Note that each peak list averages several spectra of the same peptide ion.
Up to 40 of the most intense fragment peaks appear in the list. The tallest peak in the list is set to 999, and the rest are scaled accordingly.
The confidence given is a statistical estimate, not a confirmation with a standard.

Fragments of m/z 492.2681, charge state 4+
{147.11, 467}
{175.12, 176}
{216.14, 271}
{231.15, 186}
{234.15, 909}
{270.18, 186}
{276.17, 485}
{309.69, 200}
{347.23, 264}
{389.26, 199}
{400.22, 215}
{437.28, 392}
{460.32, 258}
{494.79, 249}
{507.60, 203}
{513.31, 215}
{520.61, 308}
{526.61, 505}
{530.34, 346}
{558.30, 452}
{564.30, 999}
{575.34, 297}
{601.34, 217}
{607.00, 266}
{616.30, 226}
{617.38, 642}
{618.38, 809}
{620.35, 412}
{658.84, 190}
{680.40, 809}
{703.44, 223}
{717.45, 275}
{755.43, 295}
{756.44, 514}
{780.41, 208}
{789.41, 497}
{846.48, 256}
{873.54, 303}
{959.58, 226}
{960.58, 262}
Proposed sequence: FKLGSGHGGHN[Deamidated]GLKDIISK
Confidence: 99%
Modified residues: deamidation on N11; Elemental formula: C87H140N26O26; Monoisotopic mass: 1965.0432 Da; Order not fixed by the main ion series: S5-H7, G8-H10, G12-L13
Matched peaks: 147.11 = y(1) | 216.14 = y(2)-18 | 234.15 = y(2) | 276.17 = b(2) | 347.23 = y(3) | 389.26 = b(3) | 437.28 = y(8)(2+) | 460.32 = y(4) | 494.79 = y(9)(2+) | 507.60 = y(15)(3+) | 526.61 = y(16)(3+) | 564.30 = y(17)(3+) | 575.34 = y(5) | 607.00 = y(18)(3+) | 620.35 = y(12)(2+) | 703.44 = y(6) | 780.41 = y(16)-18(2+) | 789.41 = y(16)(2+) | 873.54 = y(8)

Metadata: Species of origin: Escherichia coli. Fragment ions were generated by HCD.